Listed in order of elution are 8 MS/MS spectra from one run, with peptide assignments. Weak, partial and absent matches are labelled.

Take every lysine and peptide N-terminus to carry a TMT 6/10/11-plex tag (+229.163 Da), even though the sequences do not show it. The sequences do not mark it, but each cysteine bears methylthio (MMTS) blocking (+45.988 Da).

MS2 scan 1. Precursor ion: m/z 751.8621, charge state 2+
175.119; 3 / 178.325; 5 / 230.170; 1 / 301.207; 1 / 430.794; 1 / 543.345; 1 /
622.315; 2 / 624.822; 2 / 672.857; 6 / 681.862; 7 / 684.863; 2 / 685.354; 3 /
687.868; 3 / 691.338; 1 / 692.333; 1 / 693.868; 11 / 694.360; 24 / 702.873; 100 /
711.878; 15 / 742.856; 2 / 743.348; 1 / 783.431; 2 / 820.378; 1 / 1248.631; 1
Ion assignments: y1+ at 175.119 | y6+ at 622.315 | b1+ at 301.207 | y7-H3PO4+ at 691.338 | y8-H3PO4+ at 820.378 | b5-H3PO4+ at 783.431 | precursor-H3PO4++ at 702.873 | precursor-H2O++ at 742.856 | precursor-NH3++ at 743.348 | intact tag at 230.170
Candidate: AQRES[+79.9663]SSSVSR (very likely, 90%)
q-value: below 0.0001 | Residues the ladder does not order: Q2-S5, S6-S10

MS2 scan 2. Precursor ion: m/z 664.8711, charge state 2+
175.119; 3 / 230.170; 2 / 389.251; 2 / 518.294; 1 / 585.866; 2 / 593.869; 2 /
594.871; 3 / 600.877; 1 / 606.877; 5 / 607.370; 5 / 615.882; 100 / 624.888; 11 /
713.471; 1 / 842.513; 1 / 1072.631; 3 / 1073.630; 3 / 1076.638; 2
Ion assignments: y1+ at 175.119 | y3+ at 389.251 | y4+ at 518.294 | b3-H3PO4+ at 713.471 | b4-H3PO4+ at 842.513 | precursor-H3PO4++ at 615.882 | intact tag at 230.170
Candidate: KGS[+79.9663]ETLR (near certain, 98%)
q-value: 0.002 | Residues the ladder does not order: K1-S3, T5-L6

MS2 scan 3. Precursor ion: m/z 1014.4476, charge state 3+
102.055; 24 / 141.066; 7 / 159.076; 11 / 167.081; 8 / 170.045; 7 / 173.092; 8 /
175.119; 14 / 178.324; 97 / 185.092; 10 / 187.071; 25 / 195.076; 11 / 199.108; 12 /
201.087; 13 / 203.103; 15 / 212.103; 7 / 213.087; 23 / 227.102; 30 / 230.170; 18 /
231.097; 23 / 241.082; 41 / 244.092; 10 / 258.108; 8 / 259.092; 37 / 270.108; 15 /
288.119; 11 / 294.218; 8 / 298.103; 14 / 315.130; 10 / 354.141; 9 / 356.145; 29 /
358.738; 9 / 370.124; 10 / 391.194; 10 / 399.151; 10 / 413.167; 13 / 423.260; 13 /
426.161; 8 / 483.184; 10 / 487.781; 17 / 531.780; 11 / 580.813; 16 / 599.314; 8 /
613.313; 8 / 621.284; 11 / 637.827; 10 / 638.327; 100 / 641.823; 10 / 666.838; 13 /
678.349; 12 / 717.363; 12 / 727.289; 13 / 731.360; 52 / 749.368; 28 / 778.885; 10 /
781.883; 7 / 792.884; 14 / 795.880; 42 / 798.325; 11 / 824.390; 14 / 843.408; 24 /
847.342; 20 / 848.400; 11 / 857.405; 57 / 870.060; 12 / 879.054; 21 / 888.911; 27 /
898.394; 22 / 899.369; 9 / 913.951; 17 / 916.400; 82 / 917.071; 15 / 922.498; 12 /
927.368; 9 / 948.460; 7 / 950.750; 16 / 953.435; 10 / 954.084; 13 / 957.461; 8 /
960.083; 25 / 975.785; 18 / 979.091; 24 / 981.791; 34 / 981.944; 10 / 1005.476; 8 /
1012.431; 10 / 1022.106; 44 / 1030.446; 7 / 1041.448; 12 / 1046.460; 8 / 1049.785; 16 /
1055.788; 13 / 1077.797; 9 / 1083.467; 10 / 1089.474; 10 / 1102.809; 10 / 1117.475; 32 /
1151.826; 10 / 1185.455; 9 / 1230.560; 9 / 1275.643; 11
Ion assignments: y1+ at 175.119 | y3+ at 391.194 | y5+ at 621.284 | b8++ at 531.780 | b9++ at 613.313 | b10++ at 641.823 | b12++ at 749.368 | b13++ at 792.884 | b14++ at 857.405 | b15++ at 913.951 | b16++ at 957.461 | y8-H3PO4+ at 916.400 | y9-H3PO4+ at 1030.446 | y10-H3PO4+ at 1117.475 | y11-H3PO4+ at 1230.560 | b14-H2O++ at 848.400 | b16-H2O++ at 948.460 | b17-H2O++ at 1005.476 | precursor-H3PO4+++ at 981.791 | Imm-E at 102.055 | intact tag at 230.170
Candidate: RGPNYTSGYGTNSELSNPS[+79.9663]ETESER (very likely, 90%) / RGPNYTSGYGTNSELSNPSET[+79.9663]ESER (long shot, 5%)
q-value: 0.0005 | Residues the ladder does not order: R1-G8, T11-N12, N17-E20, T21-E22, S23-E24

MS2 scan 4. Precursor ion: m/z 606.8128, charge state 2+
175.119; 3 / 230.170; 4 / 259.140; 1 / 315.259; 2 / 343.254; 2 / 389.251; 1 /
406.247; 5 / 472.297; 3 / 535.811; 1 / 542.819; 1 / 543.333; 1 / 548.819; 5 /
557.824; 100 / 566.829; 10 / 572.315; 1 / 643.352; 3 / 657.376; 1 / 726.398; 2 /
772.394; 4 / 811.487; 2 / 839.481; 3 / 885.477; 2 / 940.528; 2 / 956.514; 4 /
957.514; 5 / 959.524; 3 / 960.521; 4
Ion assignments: y1+ at 175.119 | y3+ at 389.251 | b1+ at 343.254 | b2+ at 472.297 | b3+ at 543.333 | b5+ at 657.376 | y2-NH3+ at 259.140 | y6-H3PO4+ at 572.315 | y7-H3PO4+ at 643.352 | y8-H3PO4+ at 772.394 | b6-H3PO4+ at 726.398 | b7-H3PO4+ at 839.481 | b8-H3PO4+ at 940.528 | a1+ at 315.259 | precursor-H3PO4++ at 557.824 | intact tag at 230.170
Candidate: LEAGGS[+79.9663]LTR (near certain, 99%)
Residues the ladder does not order: L7-T8

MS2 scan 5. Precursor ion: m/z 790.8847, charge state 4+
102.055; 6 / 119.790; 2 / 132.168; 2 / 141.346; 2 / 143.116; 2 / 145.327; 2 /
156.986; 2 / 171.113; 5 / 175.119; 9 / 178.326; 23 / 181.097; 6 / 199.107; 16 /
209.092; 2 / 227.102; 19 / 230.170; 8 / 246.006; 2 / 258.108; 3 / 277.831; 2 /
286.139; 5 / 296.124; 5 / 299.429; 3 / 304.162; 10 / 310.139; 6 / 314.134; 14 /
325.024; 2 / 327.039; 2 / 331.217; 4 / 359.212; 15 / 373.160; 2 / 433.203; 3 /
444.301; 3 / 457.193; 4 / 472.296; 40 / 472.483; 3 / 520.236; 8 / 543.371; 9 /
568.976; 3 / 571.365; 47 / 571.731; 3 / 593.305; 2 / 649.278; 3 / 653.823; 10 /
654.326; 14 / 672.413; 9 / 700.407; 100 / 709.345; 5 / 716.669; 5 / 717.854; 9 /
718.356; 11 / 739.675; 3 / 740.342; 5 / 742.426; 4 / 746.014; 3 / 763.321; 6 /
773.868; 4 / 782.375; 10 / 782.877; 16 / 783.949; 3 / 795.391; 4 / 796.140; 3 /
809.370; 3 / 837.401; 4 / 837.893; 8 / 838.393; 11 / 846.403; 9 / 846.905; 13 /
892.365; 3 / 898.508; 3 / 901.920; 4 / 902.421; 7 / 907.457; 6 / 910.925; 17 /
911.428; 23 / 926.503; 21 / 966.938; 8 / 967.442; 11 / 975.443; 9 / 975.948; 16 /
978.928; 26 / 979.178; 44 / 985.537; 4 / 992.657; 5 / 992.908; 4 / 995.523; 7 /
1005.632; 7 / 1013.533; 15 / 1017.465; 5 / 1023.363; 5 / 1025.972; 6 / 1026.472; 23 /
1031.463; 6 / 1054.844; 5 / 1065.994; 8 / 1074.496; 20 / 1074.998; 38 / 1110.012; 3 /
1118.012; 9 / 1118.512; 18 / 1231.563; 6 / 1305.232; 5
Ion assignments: y1+ at 175.119 | y2+ at 304.162 | y3+ at 433.203 | y4+ at 520.236 | y5+ at 649.278 | y6+ at 763.321 | y7+ at 892.365 | y9++ at 653.823 | y10++ at 717.854 | y11++ at 782.375 | y12++ at 846.403 | y13++ at 910.925 | y14++ at 975.443 | y15++ at 1025.972 | y16++ at 1074.496 | y16+++ at 716.669 | y17++ at 1118.012 | b1+ at 359.212 | b2+ at 472.296 | b3+ at 571.365 | b4+ at 700.407 | b6+ at 926.503 | b7+ at 1013.533 | y6-H2O++ at 373.160 | y10-NH3++ at 709.345 | y11-NH3++ at 773.868 | y12-H2O++ at 837.401 | y12-NH3++ at 837.893 | y13-H2O++ at 901.920 | y13-NH3++ at 902.421 | y14-NH3++ at 966.938 | y15-NH3++ at 1017.465 | y16-NH3++ at 1065.994 | b7-H2O+ at 995.523 | a1+ at 331.217 | a2+ at 444.301 | a3+ at 543.371 | a4+ at 672.413 | a6+ at 898.508 | a7+ at 985.537 | int PT-CO at 171.113 | int PT-H2O at 181.097 | int PT at 199.107 | int EP-H2O at 209.092 | int EP at 227.102 | int EQ at 258.108 | int SPT at 286.139 | int PES-H2O at 296.124 | int PES at 314.134 | int PTEE at 457.193 | Imm-E at 102.055 | intact tag at 230.170 | y9++ isotope at 654.326 | y10++ isotope at 718.356 | y11++ isotope at 782.877 | y12-NH3++ isotope at 838.393 | y12++ isotope at 846.905 | y13++ isotope at 911.428 | y14-NH3++ isotope at 967.442 | y14++ isotope at 975.948 | y16++ isotope at 1074.998 | y17++ isotope at 1118.512
Candidate: ELVEPESPTEEQEQGKENESEER (near certain, 99%)
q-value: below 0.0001 | Residues the ladder does not order: P5-E6, G15-K16

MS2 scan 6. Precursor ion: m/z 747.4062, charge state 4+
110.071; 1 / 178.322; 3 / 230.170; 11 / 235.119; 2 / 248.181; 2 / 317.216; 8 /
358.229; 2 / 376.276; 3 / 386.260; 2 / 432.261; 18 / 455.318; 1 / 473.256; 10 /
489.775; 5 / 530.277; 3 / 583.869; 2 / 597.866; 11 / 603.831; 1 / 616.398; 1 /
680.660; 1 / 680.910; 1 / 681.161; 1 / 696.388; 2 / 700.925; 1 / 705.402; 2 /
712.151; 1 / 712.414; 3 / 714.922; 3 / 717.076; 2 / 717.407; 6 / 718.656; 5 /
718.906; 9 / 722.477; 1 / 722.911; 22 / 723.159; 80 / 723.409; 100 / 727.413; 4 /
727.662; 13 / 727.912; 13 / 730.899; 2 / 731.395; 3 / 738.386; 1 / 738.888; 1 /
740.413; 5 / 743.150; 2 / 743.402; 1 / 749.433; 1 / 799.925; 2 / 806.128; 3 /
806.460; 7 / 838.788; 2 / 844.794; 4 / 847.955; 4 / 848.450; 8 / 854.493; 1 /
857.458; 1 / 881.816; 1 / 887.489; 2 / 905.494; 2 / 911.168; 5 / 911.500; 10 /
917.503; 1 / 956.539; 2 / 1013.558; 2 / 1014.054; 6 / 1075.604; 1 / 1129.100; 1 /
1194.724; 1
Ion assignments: y1+ at 376.276 | y3++ at 317.216 | y5++ at 432.261 | y6++ at 489.775 | y10++ at 696.388 | y18+++ at 838.788 | b1+ at 358.229 | b2+ at 473.256 | b3+ at 530.277 | b5+ at 740.413 | b7+ at 1194.724 | b7++ at 597.866 | b9++ at 714.922 | b11++ at 847.955 | y3-NH3+ at 616.398 | y11-H3PO4++ at 730.899 | b10-H3PO4++ at 749.433 | b15-H3PO4++ at 1013.558 | precursor-H3PO4++++ at 722.911 | precursor-NH3++++ at 743.150 | Imm-H at 110.071 | intact tag at 230.170 | y11-H3PO4++ isotope at 731.395 | precursor-NH3++++ isotope at 743.402
Candidate: QDGPLPKPHS[+79.9663]VSLNDTETRK (very likely, 90%) / QDGPLPKPHSVS[+79.9663]LNDTETRK (long shot, 5%)
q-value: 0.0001 | Residues the ladder does not order: P4-L5, P6-K7, P8-H9, S12-N14, T16-E17, T18-R19

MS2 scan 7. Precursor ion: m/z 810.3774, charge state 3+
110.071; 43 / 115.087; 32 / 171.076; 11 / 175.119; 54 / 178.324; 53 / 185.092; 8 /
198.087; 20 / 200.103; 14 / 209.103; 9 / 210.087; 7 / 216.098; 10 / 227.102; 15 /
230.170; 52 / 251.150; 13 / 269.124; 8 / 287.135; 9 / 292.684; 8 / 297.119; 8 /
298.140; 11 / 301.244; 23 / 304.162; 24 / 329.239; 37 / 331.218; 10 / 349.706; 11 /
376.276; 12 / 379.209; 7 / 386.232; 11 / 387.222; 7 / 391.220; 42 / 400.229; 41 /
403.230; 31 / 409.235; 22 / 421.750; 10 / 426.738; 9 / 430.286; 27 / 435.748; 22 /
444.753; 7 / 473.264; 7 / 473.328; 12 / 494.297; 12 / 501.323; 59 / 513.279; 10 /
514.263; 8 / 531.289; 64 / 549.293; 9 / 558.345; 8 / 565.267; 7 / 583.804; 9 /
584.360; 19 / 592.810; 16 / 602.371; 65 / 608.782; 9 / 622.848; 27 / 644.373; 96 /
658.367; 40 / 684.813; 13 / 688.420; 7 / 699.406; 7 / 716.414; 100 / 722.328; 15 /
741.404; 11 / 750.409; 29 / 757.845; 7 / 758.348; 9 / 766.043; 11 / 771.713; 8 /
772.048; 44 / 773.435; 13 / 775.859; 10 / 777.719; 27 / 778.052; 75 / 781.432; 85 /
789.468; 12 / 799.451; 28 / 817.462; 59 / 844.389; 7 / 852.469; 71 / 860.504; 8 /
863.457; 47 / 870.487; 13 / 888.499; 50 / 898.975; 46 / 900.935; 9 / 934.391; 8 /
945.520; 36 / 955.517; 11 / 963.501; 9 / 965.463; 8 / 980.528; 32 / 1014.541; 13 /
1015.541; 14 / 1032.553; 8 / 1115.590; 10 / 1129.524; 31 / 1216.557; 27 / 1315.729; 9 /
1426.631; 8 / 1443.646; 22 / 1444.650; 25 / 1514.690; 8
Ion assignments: y1+ at 175.119 | y2+ at 304.162 | y3+ at 403.230 | y4+ at 531.289 | y5+ at 644.373 | y6+ at 781.432 | y6++ at 391.220 | y7+ at 852.469 | y7++ at 426.738 | y8+ at 980.528 | y9+ at 1129.524 | y9++ at 565.267 | y10+ at 1216.557 | y10++ at 608.782 | b1+ at 329.239 | b2+ at 430.286 | b3+ at 501.323 | b4+ at 602.371 | b5+ at 716.414 | b6+ at 817.462 | b7+ at 888.499 | b8+ at 945.520 | b9+ at 1032.553 | y2-NH3+ at 287.135 | y4-H2O+ at 513.279 | y4-NH3+ at 514.263 | y8-NH3+ at 963.501 | y13-H3PO4+ at 1443.646 | y13-H3PO4++ at 722.328 | y14-H3PO4+ at 1514.690 | y14-H3PO4++ at 757.845 | b4-H2O+ at 584.360 | b6-H2O+ at 799.451 | b7-H2O+ at 870.487 | b9-H2O+ at 1014.541 | b10-H3PO4+ at 1115.590 | b15-H3PO4++ at 844.389 | b16-H3PO4++ at 900.935 | a1+ at 301.244 | a3+ at 473.328 | a5+ at 688.420 | a6+ at 789.468 | a7+ at 860.504 | precursor-H3PO4+++ at 777.719 | int TN-H2O at 198.087 | int QA at 200.103 | int AH at 209.103 | int TN at 216.098 | int HL at 251.150 | int HLQ at 379.209 | Imm-H at 110.071 | intact tag at 230.170 | y14-H3PO4++ isotope at 758.348 | b9-H2O+ isotope at 1015.541 | y13-H3PO4+ isotope at 1444.650
Candidate: VTATNTAGST[+79.9663]SCQAHLQVER (very likely, 85%) / VTATNTAGS[+79.9663]TSCQAHLQVER (long shot, 10%) / VTATNTAGSTS[+79.9663]CQAHLQVER (long shot, 5%)
Residues the ladder does not order: none

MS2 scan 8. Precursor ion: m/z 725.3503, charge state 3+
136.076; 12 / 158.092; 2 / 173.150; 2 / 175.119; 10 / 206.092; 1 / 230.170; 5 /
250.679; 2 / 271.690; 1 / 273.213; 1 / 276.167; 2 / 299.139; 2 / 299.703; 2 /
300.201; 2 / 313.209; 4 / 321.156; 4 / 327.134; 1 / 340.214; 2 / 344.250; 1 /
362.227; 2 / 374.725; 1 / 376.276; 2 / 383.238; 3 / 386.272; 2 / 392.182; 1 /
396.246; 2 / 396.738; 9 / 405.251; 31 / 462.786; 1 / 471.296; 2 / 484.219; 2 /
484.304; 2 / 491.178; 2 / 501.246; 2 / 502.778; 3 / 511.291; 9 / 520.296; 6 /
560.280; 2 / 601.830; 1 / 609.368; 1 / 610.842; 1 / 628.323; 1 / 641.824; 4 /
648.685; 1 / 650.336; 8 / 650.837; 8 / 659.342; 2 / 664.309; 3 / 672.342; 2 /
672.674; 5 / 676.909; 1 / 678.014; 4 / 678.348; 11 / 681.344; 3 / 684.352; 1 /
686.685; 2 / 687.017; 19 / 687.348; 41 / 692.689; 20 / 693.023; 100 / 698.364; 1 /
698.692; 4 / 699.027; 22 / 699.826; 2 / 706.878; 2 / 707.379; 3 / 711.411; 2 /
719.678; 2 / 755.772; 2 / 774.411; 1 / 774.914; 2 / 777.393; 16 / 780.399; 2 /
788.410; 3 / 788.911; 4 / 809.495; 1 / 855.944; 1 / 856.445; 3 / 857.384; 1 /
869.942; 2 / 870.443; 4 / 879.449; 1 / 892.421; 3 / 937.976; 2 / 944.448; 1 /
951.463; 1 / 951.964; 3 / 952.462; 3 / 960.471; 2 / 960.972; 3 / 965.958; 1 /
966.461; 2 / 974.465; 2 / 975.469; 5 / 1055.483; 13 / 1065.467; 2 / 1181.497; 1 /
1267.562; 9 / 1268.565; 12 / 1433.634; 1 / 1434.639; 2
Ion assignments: y1+ at 175.119 | y3+ at 501.246 | y4+ at 664.309 | y5+ at 777.393 | y6+ at 892.421 | y7+ at 1055.483 | y9+ at 1267.562 | b1+ at 386.272 | b2++ at 271.690 | b7++ at 560.280 | y1-NH3+ at 158.092 | y2-NH3+ at 321.156 | y3-NH3+ at 484.219 | y11-H2O+ at 1433.634 | b3-H3PO4++ at 313.209 | b5-H3PO4+ at 809.495 | b5-H3PO4++ at 405.251 | b7-H3PO4++ at 511.291 | b9-H3PO4++ at 650.336 | b10-H3PO4++ at 706.878 | b11-H3PO4++ at 788.410 | b12-H3PO4++ at 869.942 | precursor-H3PO4+++ at 692.689 | precursor-NH3+++ at 719.678 | int YDL at 392.182 | int PDYD at 491.178 | Imm-Y at 136.076 | intact tag at 230.170 | b9-H3PO4++ isotope at 650.837 | b10-H3PO4++ isotope at 707.379 | b11-H3PO4++ isotope at 788.911 | y9+ isotope at 1268.565
Candidate: RRT[+79.9663]PSPDYDLYYYR (likely, 70%) / RRTPS[+79.9663]PDYDLYYYR (long shot, 30%)

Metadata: Derived from Mus musculus. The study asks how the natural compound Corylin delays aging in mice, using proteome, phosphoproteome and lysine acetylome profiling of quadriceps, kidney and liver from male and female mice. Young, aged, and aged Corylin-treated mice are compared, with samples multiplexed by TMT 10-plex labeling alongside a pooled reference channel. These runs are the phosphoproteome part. Sample details: strain: C57BL/6J; material: quadriceps muscle; extract: TiO2 phosphopeptide enrichment (acetyl-lysine flow-through); sex: male; mixed groups: young, aged, aged + Corylin, pooled reference. Digestion of the proteins employed trypsin. Data acquired on Orbitrap Fusion Lumos.